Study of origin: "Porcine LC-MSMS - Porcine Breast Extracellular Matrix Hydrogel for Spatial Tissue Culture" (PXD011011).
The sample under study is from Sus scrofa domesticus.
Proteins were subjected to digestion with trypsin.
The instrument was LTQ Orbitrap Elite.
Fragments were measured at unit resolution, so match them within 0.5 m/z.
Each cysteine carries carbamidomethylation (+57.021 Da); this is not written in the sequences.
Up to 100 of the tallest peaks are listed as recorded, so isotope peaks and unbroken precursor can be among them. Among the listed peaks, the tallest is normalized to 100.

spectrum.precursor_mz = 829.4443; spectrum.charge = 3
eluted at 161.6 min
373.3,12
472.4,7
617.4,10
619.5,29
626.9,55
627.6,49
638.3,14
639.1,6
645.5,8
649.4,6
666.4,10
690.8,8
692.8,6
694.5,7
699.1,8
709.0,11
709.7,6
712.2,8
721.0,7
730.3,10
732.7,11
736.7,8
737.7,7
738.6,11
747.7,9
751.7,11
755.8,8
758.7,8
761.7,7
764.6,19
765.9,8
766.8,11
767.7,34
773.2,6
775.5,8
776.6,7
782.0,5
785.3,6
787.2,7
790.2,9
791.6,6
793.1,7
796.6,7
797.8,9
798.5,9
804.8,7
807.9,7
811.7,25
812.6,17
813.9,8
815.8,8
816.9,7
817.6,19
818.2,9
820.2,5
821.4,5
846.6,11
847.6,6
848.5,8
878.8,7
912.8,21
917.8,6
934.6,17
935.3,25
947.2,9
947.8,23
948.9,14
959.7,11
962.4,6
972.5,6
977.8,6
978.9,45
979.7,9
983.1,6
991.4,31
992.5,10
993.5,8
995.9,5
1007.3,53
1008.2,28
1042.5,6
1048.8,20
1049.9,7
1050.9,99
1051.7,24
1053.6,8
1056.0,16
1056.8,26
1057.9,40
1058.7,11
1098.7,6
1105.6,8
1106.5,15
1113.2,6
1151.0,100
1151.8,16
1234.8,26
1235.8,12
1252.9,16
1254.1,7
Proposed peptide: unknown
Measured neutral mass: 2485.311 Da